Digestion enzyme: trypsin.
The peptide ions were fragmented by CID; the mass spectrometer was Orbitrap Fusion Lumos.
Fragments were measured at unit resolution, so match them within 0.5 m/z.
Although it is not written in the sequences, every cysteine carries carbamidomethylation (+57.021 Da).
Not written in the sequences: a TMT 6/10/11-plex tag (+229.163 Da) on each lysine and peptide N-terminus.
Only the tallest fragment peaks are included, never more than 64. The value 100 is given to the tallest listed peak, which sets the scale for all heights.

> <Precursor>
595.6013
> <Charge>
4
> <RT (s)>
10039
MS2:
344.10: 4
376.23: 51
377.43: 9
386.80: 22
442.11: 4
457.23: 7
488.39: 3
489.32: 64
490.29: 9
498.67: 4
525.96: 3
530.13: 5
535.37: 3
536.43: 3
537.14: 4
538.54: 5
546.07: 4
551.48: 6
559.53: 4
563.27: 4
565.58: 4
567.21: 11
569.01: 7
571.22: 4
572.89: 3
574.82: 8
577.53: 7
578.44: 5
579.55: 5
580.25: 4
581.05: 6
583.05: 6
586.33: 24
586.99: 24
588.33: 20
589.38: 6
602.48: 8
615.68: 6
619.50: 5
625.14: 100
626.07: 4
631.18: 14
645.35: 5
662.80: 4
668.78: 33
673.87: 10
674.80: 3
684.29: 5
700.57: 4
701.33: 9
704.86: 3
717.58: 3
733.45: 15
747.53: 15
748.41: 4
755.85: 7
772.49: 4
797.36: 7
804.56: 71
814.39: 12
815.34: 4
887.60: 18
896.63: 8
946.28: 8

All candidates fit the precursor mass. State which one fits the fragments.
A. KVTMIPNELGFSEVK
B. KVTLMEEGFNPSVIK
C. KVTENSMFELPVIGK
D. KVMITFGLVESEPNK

Option B. Looking at matched b and y ions, we get 8 for A, 17 for B, 9 for C and 8 for D.

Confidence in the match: very strong, 99%
Peaks accounted for:
- 376.23: y1
- 377.43: y1 isotope
- 386.80: y5++
- 489.32: y2
- 490.29: y2 isotope
- 588.33: y3
- 589.38: y3 isotope
- 673.87: b8++
- 747.53: b9++
- 772.49: y5
- 804.56: b10++
- 887.60: b12-H2O++